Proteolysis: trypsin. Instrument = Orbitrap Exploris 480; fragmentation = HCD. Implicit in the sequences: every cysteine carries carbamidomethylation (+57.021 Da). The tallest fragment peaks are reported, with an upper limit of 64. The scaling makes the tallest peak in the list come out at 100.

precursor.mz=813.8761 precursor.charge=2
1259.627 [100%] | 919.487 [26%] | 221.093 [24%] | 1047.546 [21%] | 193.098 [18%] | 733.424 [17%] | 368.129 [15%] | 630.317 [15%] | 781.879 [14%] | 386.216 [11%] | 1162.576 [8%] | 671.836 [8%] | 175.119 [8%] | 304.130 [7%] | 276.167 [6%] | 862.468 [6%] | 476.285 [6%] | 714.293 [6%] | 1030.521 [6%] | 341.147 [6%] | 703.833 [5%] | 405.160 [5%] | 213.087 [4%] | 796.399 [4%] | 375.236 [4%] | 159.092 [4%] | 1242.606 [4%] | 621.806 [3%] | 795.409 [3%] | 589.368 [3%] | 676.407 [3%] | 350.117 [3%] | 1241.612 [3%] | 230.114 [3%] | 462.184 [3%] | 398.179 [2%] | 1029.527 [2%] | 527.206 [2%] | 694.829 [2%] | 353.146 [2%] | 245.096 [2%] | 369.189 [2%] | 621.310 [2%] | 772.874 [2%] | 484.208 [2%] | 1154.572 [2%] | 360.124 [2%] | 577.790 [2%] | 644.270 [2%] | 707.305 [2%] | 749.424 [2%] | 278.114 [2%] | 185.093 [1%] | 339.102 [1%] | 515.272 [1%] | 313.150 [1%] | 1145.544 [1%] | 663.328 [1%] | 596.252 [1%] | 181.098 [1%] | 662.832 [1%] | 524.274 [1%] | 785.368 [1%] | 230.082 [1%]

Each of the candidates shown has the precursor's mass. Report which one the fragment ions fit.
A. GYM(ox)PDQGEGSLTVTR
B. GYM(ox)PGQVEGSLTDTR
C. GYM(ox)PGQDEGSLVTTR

A
b and y ions with a match: 18 for A, 9 for B and 14 for C.

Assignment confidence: firm
Ions assigned: y1 = 175.119, y2 = 276.167, y3 = 375.236, y4 = 476.285, y5 = 589.368, y6 = 676.407, y7 = 733.424, y8 = 862.468, y9 = 919.487, y10 = 1047.546, y10++ = 524.274, y11 = 1162.576, y12 = 1259.627, y12++ = 630.317, y13++ = 703.833, y14++ = 785.368, b2 = 221.093, b3 = 368.129, y10-H2O = 1029.527, y10-NH3 = 1030.521, y10-H2O++ = 515.272, y11-NH3 = 1145.544, y12-H2O = 1241.612, y12-NH3 = 1242.606, y12-H2O++ = 621.310, y12-NH3++ = 621.806, y13-CH4SO++ = 671.836, y13-H2O++ = 694.829, b3-CH4SO = 304.130, b3-H2O = 350.117, b6-CH4SO = 644.270, a2 = 193.098, prec-CH4SO++ = 781.879, int. PD-CO = 185.093, int. PD = 213.087, int. M(ox)P = 245.096, int. PDQ = 341.147, int. M(ox)PD = 360.124